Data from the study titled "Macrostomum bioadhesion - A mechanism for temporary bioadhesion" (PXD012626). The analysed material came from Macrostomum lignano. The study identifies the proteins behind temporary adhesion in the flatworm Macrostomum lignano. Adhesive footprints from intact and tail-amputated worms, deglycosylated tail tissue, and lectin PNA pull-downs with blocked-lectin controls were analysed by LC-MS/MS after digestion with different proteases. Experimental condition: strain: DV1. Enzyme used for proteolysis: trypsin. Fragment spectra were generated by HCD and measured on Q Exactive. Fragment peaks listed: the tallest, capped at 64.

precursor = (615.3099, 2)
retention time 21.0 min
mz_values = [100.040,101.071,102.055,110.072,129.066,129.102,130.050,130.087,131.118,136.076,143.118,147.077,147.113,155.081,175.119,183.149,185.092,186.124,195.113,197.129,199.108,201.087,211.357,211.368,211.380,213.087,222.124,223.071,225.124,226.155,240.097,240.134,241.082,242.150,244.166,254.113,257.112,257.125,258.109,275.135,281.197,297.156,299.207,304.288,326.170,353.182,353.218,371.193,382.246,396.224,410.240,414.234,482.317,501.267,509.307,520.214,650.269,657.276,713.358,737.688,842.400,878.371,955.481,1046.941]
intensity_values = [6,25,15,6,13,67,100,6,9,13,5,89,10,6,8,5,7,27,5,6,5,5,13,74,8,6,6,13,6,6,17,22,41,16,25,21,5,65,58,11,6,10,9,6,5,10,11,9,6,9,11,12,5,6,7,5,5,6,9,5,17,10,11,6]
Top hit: GKLDGNQELQQ (0.99)
Theoretical neutral mass: 1228.6048 Da; Precursor error: +0.4 ppm; Share of listed intensity explained: 46%; Backbone bonds with an ion: 7 of 10; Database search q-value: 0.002; Precursor neutral mass: 1228.605 Da
Assignments:
ion	m/z
y1+	147.08
y2+	275.14
b2+	186.12
b3+	299.21
b4+	414.23
b7+	713.36
b8+	842.40
b9+	955.48
y1-H2O+	129.07
y1-NH3+	130.05
y2-H2O+	257.13
y2-NH3+	258.11
y3-NH3+	371.19
b3-H2O+	281.20
b4-H2O+	396.22
imm(Q)	101.07
imm(E)	102.06